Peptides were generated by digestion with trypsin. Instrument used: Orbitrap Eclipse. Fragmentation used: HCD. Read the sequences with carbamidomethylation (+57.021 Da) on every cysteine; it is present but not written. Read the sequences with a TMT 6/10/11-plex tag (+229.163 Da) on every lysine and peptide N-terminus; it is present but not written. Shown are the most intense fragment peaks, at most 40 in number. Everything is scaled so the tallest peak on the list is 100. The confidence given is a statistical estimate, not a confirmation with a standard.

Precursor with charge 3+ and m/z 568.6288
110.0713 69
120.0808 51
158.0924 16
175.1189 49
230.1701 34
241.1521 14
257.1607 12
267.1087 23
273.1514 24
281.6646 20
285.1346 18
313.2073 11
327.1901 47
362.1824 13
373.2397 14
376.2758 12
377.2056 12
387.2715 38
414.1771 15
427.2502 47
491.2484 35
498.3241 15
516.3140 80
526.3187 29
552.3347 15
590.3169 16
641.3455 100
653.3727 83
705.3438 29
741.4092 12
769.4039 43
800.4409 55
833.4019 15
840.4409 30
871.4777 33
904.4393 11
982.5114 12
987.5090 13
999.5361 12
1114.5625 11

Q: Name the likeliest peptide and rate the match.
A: M(ox)NVDQAFHELVR
Certainty: high

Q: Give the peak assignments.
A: b4-CH4SO (641.3455), y5 (653.3727), y4 (516.3140), immonium H (110.0713), y6 (800.4409), immonium F (120.0808), y1 (175.1189), y5++ (327.1901), b2-CH4SO (427.2502), b5-CH4SO (769.4039), y3 (387.2715), b2 (491.2484), intact tag (230.1701), y7 (871.4777), b6-CH4SO (840.4409), b4 (705.3438), b3-CH4SO (526.3187), int HE (267.1087), int FH (285.1346), b3 (590.3169), y1-NH3 (158.0924), b5 (833.4019), int FHE (414.1771), b7-CH4SO (987.5090), y8 (999.5361), b1 (377.2056), y2-NH3 (257.1607), y8-NH3 (982.5114), y9 (1114.5625), b6 (904.4393)